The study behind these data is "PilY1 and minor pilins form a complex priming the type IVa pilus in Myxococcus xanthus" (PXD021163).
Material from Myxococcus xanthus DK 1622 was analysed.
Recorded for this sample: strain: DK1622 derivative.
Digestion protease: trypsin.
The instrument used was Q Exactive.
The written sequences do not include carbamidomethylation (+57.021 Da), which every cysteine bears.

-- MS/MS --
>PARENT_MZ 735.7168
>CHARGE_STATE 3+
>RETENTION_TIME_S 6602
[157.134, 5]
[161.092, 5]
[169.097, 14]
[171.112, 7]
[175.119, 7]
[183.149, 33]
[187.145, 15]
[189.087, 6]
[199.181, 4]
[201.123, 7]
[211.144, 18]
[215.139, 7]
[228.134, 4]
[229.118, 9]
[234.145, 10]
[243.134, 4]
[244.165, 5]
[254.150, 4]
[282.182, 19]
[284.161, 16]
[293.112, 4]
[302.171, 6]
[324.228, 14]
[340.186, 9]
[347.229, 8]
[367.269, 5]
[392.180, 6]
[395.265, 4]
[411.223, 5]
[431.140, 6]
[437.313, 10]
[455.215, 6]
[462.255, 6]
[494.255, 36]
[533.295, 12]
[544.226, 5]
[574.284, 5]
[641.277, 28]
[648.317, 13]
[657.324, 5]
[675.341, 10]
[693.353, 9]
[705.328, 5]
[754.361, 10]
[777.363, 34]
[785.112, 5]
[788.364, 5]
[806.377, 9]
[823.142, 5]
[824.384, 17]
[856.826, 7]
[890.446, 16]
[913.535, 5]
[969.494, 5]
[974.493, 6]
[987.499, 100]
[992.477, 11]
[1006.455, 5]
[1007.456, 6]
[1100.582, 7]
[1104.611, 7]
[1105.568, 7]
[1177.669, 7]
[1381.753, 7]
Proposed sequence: TSIVEYMPALLPIEDADISK, very strong, 99%
PTMs: none
Calculated mass: 2204.1286 Da
Matched intensity: 77%
Backbone bonds with an ion: 13 of 19
Protein match: Dihydrolipoyl dehydrogenase (lpdA, Q1D4M9)
Protein positions: 200-219
Species: Myxococcus xanthus
Order not fixed by the main ion series: T1-S2, V4-M7, P8-A9, S19-K20
Peaks accounted for:
| m/z | ion |
|---|---|
| 234.145 | y2 |
| 347.229 | y3 |
| 462.255 | y4 |
| 533.295 | y5 |
| 648.317 | y6 |
| 777.363 | y7 |
| 890.446 | y8 |
| 987.499 | y9 |
| 494.255 | y9^2 |
| 1100.582 | y10 |
| 1381.753 | y13 |
| 189.087 | b2 |
| 302.171 | b3 |
| 824.384 | b7 |
| 992.477 | b9 |
| 1105.568 | b10 |
| 969.494 | y9-H2O |
| 284.161 | b3-H2O |
| 675.341 | b6-H2O |
| 806.377 | b7-H2O |
| 161.092 | a2 |
| 169.097 | internal PA |
| 183.149 | internal LP-CO |
| 201.123 | internal SI |
| 211.144 | internal LP |
| 215.139 | internal IE-CO |
| 229.118 | internal VE |
| 243.134 | internal IE |
| 282.182 | internal PAL |
| 293.112 | internal EY |
| 324.228 | internal LLP |
| 340.186 | internal PIE |
| 392.180 | internal VEY |
| 395.265 | internal PALL |
| 431.140 | internal EDAD |
| 437.313 | internal LLPI |
| 455.215 | internal PIED |
| 641.277 | internal PIEDAD |